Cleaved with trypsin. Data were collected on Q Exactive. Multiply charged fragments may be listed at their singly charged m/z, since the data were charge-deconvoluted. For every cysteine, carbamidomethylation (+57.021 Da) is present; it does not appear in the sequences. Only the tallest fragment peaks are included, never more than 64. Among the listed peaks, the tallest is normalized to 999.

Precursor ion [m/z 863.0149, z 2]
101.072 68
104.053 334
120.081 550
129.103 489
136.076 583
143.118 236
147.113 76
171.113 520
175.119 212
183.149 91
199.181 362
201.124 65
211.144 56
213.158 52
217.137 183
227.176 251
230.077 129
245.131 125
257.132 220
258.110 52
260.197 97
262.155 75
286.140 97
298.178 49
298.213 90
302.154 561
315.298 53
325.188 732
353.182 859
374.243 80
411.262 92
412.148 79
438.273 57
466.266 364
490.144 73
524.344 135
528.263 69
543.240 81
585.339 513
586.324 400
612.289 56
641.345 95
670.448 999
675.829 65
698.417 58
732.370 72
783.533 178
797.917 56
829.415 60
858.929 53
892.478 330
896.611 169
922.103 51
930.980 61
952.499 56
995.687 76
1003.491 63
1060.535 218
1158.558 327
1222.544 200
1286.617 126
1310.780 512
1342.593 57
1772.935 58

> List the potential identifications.
  AVMIGEEVLLPSLIIK 99%

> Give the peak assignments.
147.113 = y1+, 260.197 = y2+, 670.448 = y6+, 783.533 = y7+, 896.611 = y8+, 995.687 = y9+, 171.113 = b2+, 302.154 = b3+, 829.415 = b8+, 129.103 = y1-H2O+, 143.118 = a2+, 298.178 = internal-LPS, 411.262 = internal-LLPS, 524.344 = internal-PSLII, 104.053 = imm(M)

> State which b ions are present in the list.
b2, b3 and b8.